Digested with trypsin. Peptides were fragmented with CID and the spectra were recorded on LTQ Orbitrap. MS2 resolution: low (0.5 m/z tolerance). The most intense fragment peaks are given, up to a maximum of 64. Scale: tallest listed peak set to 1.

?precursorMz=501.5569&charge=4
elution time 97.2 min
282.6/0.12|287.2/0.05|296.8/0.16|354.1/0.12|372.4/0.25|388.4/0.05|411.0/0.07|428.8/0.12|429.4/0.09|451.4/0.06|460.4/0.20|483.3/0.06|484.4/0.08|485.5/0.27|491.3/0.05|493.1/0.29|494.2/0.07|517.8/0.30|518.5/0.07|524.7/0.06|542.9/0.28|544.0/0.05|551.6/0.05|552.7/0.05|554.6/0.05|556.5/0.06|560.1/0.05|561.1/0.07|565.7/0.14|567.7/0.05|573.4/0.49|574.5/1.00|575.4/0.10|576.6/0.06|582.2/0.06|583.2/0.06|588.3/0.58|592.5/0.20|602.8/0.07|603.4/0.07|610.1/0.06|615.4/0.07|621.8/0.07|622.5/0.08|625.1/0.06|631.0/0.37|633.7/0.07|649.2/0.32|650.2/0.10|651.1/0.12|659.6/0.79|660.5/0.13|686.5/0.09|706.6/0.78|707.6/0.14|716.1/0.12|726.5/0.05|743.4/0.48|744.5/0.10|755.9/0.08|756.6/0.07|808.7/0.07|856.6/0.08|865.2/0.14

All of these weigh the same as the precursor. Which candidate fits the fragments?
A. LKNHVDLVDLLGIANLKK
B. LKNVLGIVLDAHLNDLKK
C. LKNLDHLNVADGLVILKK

Pick A, LKNHVDLVDLLGIANLKK. A count of matched b and y ions gives 29 for A, 9 for B and 8 for C.

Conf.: high, 99%
Peaks accounted for:
574.5 b10(2+)
659.6 b12(2+)
706.6 y13(2+)
588.3 y16(3+)
573.4 y5
743.4 y7
631.0 b11(2+) or y17(3+)
649.2 y12(2+)
517.8 b9(2+)
493.1 b4
542.9 y10(2+)
485.5 y9(2+)
372.4 y7(2+)
592.5 y11(2+) or b5
460.4 b8(2+)
296.8 b5(2+)
865.2 b16(2+)
354.1 b6(2+)
716.1 b13(2+)
428.8 y8(2+)
744.5 y7 M+1
686.5 y6
755.9 y14(2+)
856.6 y8
494.2 b4 M+1
808.7 b15(2+)
388.4 y3